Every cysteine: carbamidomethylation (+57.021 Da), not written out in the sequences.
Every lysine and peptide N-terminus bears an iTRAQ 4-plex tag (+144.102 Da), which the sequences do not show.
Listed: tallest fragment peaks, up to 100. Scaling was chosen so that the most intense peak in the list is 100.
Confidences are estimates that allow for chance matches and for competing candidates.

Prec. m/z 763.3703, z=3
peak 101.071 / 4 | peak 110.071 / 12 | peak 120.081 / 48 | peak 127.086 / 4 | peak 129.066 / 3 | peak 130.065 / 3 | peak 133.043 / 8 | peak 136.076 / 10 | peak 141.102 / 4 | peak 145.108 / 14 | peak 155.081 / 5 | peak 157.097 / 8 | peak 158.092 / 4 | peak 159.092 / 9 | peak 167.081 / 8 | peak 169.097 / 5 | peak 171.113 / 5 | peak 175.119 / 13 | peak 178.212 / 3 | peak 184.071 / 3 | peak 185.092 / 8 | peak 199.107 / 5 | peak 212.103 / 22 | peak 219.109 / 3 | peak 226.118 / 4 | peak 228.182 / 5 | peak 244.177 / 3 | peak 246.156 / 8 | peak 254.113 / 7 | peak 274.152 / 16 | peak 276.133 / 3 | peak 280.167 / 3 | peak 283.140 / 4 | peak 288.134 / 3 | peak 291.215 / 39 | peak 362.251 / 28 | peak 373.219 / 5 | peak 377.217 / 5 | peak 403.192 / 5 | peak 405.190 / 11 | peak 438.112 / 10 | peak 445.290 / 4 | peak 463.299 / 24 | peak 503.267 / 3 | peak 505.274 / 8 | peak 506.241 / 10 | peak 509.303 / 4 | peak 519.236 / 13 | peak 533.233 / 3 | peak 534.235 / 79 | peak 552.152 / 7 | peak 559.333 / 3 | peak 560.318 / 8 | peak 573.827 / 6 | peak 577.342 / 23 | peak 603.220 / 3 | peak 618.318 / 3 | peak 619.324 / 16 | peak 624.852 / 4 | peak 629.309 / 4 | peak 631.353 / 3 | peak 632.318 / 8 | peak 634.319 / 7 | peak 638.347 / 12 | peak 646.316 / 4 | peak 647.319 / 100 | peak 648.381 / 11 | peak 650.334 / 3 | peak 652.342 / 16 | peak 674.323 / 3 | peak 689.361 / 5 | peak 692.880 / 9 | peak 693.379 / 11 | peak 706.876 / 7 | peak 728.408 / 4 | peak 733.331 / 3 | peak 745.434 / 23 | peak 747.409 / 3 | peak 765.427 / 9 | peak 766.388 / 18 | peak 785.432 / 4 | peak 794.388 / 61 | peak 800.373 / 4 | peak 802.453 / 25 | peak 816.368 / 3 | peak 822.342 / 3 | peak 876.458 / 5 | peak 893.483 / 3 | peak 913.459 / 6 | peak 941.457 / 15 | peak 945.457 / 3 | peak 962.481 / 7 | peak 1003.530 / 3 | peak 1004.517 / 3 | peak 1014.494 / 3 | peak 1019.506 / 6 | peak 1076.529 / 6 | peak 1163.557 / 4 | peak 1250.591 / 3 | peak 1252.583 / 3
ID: EMELFFPSSGGCGPANTAK
Probability: 0.99
Other candidates: n/a
PTMs: only the fixed ones
Formula: C94[13C]6H154N24[15N]2O31S2
Calculated mass: 2287.0857 Da
Share of listed intensity explained: 69%
Bonds covered: 18 of 18
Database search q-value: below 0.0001
Species: Mus musculus
Measured neutral mass: 2287.089 Da
Order taken from the database: none
Assignments: 120.081 -> immonium F; 127.086 -> int(GP-CO); 133.043 -> immonium C(cam); 141.102 -> int(PA-CO); 145.108 -> intact tag; 155.081 -> int(GP); 157.097 -> int(PS-CO); 167.081 -> int(PS-H2O); 169.097 -> int(PA); 185.092 -> int(PS); 226.118 -> int(GPA); 246.156 -> a1; 274.152 -> b1; 280.167 -> y4-H2O²⁺; 283.140 -> int(PAN); 291.215 -> y1; 362.251 -> y2; 373.219 -> y6²⁺; 405.190 -> b2; 445.290 -> y3-H2O; 463.299 -> y3; 506.241 -> a3; 534.235 -> b3; 559.333 -> y4-H2O; 560.318 -> y4-NH3; 577.342 -> y4; 619.324 -> a4; 629.309 -> b4-H2O; 631.353 -> y5-NH3; 647.319 -> b4; 648.381 -> y5; 674.323 -> y13²⁺; 728.408 -> y6-NH3; 745.434 -> y6; 766.388 -> a5; 785.432 -> y7-NH3; 794.388 -> b5; 802.453 -> y7; 913.459 -> a6; 941.457 -> b6; 945.457 -> y8-NH3; 962.481 -> y8; 1019.506 -> y9; 1076.529 -> y10; 1163.557 -> y11; 1250.591 -> y12

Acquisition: Material from Mus musculus was analysed. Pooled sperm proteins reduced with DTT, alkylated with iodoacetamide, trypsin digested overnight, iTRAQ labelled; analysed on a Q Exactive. Sample conditions: material: sperm; itraq mix: Cmtm4 knockout and wild type. The digest was prepared with trypsin. MS used: Q Exactive.